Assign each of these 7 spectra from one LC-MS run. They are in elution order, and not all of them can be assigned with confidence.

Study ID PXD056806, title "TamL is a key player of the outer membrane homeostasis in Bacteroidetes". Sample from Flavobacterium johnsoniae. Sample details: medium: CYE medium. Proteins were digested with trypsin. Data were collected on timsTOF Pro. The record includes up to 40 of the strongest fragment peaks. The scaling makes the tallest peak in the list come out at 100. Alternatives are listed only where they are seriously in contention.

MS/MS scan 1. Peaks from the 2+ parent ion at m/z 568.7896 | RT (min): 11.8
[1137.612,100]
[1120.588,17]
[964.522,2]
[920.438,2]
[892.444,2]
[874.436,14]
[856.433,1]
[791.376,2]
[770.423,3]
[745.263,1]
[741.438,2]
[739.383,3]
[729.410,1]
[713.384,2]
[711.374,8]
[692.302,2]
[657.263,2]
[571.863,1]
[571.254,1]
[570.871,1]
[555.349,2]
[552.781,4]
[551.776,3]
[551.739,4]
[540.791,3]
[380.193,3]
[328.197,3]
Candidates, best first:
1. YVYHEVQAK: 90%
Modified residues: none
Precursor mass error: -1.4 ppm
Matched intensity: 16%
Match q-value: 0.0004
Residues the ladder does not order: Y1-V2, H4-E5, Q7-K9
Peak assignments:
- 328.197: y3-H2O
- 692.302: b5
- 711.374: y6
- 791.376: b6
- 856.433: y7-H2O
- 874.436: y7

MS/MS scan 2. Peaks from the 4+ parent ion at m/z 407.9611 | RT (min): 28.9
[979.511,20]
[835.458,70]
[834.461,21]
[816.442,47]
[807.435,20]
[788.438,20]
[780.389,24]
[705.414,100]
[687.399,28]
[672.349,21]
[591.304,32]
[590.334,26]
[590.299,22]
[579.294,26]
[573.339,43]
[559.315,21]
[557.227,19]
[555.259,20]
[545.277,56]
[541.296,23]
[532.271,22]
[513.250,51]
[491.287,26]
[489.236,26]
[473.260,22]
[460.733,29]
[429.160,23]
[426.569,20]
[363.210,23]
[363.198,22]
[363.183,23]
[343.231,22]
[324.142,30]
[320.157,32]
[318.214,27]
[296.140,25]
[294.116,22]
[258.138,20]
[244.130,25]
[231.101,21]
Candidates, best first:
1. SMDKVAYETLKTDK: 90%
Modified residues: none
Precursor mass error: +1.6 ppm
Matched intensity: 27%
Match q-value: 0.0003
Residues the ladder does not order: S1-Y7, T9-L10, T12-K14
Peak assignments:
- 244.130: y2-H2O
- 343.231: int(TLK)
- 363.183: y3
- 491.287: y4
- 687.399: y6-H2O
- 705.414: y6
- 816.442: y7-H2O
- 834.461: y7
- 979.511: y8-H2O

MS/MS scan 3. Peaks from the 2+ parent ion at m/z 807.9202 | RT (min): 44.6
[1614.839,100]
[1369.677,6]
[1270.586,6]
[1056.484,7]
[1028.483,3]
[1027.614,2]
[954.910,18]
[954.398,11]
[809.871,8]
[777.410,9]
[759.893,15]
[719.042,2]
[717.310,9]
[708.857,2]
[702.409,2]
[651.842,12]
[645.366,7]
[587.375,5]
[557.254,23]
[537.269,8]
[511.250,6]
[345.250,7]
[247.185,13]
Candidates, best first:
1. VVDQDPKMDELVVK: 90%
Modified residues: none
Precursor mass error: -4.7 ppm
Matched intensity: 54%
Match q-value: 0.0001
Residues the ladder does not order: D3-D5, P6-M8, E10-L11, V13-K14
Peak assignments:
- 345.250: y3
- 557.254: b5
- 587.375: y5
- 702.409: y6
- 708.857: y12²⁺
- 1028.483: b9
- 1270.586: b11
- 1369.677: b12
- 1614.839: prec

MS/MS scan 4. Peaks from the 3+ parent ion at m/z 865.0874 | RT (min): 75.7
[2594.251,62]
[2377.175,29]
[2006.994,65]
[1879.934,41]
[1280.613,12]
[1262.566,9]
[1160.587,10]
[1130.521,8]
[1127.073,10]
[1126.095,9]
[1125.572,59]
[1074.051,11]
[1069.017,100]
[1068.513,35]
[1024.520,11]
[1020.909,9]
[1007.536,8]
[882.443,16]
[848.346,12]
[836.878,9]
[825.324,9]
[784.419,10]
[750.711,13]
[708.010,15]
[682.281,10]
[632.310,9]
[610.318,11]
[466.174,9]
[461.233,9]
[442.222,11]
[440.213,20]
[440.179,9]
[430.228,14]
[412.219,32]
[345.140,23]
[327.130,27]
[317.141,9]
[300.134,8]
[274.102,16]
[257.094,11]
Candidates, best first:
1. ESGAIEQDADIVSFIYRPEYYK: 90%
Modified residues: none
Precursor mass error: +0.8 ppm
Matched intensity: 30%
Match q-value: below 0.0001
Residues the ladder does not order: E1-S2, Q7-D8, A9-K22
Peak assignments:
- 274.102: b3
- 327.130: b4-H2O
- 345.140: b4
- 440.213: b5-H2O
- 882.443: y14²⁺
- 1068.513: y17²⁺
- 1160.587: y19²⁺
- 2006.994: y16
- 2377.175: y20

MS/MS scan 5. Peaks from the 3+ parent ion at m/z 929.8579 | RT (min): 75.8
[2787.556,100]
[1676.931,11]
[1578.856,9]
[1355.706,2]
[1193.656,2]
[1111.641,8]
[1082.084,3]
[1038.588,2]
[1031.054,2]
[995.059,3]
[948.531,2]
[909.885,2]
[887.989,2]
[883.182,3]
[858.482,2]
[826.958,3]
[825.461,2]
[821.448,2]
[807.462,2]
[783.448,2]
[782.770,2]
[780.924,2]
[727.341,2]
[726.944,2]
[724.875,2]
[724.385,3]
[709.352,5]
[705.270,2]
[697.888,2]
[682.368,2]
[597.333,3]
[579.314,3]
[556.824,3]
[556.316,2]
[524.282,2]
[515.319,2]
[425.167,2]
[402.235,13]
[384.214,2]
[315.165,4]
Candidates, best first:
1. TILDHELTLNADKIVPVDATLIPTGK: 60%
2. other: 40%
Peak assignments:
- 315.165: int(ADK)
- 402.235: y4
- 515.319: y5
- 556.316: y11²⁺
- 597.333: y12-NH3²⁺
- 709.352: b6
- 724.385: b13-NH3²⁺
- 780.924: b14-NH3²⁺
- 783.448: y8-NH3
- 858.482: y24³⁺
- 1111.641: y11
- 1193.656: b22²⁺
- 1676.931: b15
- 2787.556: prec

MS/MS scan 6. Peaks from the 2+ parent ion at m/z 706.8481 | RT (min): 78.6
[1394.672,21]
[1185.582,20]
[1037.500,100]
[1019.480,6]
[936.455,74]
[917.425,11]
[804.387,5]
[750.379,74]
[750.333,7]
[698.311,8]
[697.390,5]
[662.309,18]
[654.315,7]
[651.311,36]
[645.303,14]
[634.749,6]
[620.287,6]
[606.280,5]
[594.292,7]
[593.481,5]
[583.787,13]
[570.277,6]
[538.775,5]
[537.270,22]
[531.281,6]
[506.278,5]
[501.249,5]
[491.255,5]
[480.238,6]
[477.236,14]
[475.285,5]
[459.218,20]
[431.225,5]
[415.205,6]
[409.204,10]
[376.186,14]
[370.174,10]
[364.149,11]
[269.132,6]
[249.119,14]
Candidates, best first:
1. DLFTWVNGADFK: 99%
Modified residues: none
Precursor mass error: +3.1 ppm
Matched intensity: 66%
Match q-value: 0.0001
Residues the ladder does not order: D1-F3, D10-K12
Peak assignments:
- 376.186: b3
- 409.204: y3
- 459.218: b4-H2O
- 477.236: b4
- 480.238: y4
- 501.249: int(TWVN)
- 537.270: y5
- 583.787: y10-H2O²⁺
- 645.303: b5-H2O
- 651.311: y6
- 750.379: y7
- 936.455: y8
- 1019.480: y9-H2O
- 1037.500: y9

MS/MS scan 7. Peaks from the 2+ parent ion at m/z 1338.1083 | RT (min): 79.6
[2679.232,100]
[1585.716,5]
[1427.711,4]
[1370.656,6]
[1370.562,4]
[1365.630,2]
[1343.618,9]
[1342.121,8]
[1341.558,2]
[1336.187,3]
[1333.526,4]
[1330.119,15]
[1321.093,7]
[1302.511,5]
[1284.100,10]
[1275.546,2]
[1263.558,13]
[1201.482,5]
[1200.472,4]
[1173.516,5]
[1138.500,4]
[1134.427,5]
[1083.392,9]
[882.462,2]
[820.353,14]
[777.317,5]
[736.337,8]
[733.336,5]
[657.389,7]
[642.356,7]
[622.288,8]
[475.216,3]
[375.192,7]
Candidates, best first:
1. VPYDFNDWYLVGDATVSGWDNNK: 90%
Modified residues: none
Precursor mass error: +1.7 ppm
Matched intensity: 20%
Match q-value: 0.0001
Residues the ladder does not order: V1-D4, D7-V11, G12-V16, G18-D20, N21-K23
Peak assignments:
- 375.192: y3
- 475.216: b4
- 622.288: b5
- 733.336: y6
- 736.337: b6
- 820.353: y7
- 1263.558: y12